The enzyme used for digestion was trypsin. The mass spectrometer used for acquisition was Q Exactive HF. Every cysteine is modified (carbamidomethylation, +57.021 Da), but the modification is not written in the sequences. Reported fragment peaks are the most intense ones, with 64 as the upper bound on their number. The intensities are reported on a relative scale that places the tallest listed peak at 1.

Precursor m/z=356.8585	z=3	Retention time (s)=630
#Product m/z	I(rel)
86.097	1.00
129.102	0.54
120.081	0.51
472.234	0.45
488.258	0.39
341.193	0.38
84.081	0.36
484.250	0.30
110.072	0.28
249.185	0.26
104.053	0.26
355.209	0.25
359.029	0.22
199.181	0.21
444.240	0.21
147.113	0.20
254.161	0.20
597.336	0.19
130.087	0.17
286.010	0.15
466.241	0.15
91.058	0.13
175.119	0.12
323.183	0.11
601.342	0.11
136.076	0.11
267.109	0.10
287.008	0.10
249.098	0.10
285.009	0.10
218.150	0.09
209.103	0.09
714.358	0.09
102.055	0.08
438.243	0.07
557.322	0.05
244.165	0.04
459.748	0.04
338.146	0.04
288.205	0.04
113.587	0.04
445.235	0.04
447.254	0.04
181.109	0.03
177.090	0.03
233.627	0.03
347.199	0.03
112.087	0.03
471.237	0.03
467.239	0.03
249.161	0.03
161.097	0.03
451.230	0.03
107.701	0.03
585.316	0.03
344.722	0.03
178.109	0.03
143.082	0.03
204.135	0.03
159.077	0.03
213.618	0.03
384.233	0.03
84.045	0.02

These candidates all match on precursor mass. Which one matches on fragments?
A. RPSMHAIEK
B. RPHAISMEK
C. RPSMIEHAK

C, which is RPSMIEHAK. A count of matched b and y ions gives 5 for A, 2 for B and 11 for C.

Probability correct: 99%
What each peak is:
147.113,y1 +K
218.150,y2 +A
355.209,y3 +H
178.109,y3(2+)
484.250,y4 +E
597.336,y5 +I
254.161,b2 +RP
341.193,b3 +S
472.234,b4 +M
585.316,b5 +I
714.358,b6 +E
129.102,y1-18
130.087,y1-17
466.241,y4-18
233.627,y4-18(2+)
323.183,b3-18
444.240,a4
557.322,a5
181.109,internal HA-28
209.103,internal HA
249.098,internal EH-18
267.109,internal EH
338.146,internal EHA
451.230,internal IEHA
84.045,E-18 immonium
84.081,K-17 immonium
86.097,L/I immonium
102.055,E immonium
104.053,M immonium
110.072,H immonium
112.087,R-17 immonium